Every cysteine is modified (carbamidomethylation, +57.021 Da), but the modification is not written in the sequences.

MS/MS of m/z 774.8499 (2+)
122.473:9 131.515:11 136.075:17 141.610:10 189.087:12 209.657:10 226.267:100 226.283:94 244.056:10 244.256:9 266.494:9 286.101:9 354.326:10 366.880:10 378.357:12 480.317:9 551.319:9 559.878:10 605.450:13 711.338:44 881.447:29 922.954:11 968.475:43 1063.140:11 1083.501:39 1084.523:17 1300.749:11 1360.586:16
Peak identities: 711.338 = y6, 881.447 = y8, 968.475 = y9, 1083.501 = y10, 189.087 = b2, 136.075 = imm Y
Hits: {"TSGGYDSGITSSFNR": "90%"}
Modifications: none; Elemental formula: C64H97N19O26; Monoisotopic mass: 1547.6852 Da; Precursor error: +0.0 ppm; Explained intensity: 31%; Backbone bonds with an ion: 5 of 14; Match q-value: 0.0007; Residues whose order the peaks leave open: T1-S2, G3-Y5, G8-I9, T10-R15

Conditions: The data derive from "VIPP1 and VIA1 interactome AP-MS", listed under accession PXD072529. Species in the dataset: Synechocystis sp. PCC 6803 and Chlamydomonas reinhardtii. Experimental condition: extract: co-immunoprecipitation eluate, in-gel trypsin digest. The digestion used trypsin. How were the ions fragmented? By HCD.